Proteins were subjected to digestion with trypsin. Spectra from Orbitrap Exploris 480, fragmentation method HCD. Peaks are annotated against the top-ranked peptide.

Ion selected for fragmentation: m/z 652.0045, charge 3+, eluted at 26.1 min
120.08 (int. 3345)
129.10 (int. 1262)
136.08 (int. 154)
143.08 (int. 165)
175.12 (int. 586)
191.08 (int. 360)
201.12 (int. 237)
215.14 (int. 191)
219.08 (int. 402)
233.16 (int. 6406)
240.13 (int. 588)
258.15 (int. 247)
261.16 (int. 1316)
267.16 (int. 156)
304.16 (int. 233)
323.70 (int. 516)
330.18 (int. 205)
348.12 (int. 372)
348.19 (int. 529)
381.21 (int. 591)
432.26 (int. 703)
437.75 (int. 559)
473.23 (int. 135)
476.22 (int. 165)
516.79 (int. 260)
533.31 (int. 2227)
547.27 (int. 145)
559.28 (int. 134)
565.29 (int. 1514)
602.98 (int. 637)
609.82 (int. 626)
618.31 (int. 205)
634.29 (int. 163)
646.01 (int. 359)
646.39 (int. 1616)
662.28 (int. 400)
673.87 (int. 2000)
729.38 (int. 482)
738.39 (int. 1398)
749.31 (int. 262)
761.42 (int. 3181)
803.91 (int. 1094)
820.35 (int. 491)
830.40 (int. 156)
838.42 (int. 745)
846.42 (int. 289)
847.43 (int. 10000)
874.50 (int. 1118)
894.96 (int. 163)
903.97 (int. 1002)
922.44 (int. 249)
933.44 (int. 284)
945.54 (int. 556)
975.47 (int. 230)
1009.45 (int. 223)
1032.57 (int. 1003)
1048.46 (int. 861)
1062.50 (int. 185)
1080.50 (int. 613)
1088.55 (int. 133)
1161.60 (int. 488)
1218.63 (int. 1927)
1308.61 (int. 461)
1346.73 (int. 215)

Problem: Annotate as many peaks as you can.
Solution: 175.12 -> y1; 304.16 -> y2; 432.26 -> y3; 533.31 -> y4; 267.16 -> y4^2+; 646.39 -> y5; 323.70 -> y5^2+; 761.42 -> y6; 381.21 -> y6^2+; 874.50 -> y7; 437.75 -> y7^2+; 945.54 -> y8; 1032.57 -> y9; 516.79 -> y9^2+; 1218.63 -> y11; 609.82 -> y11^2+; 1346.73 -> y12; 673.87 -> y12^2+; 738.39 -> y13^2+; 803.91 -> y14^2+; 847.43 -> y15^2+; 565.29 -> y15^3+; 903.97 -> y16^2+; 602.98 -> y16^3+; 261.16 -> b2; 348.19 -> b3; 922.44 -> b8; 1080.50 -> b10; 1308.61 -> b12; 729.38 -> y13-H2O^2+; 838.42 -> y15-H2O^2+; 894.96 -> y16-H2O^2+; 330.18 -> b3-H2O; 1062.50 -> b10-H2O; 233.16 -> a2; 191.08 -> int SM-CO; 201.12 -> int IS; 215.14 -> int IT; 219.08 -> int SM; 240.13 -> int EK-H2O; 258.15 -> int EK; 348.12 -> int SME; 476.22 -> int SMEK; 120.08 -> imm(F)

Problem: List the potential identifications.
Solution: FISMEKGESALDITKER - 99%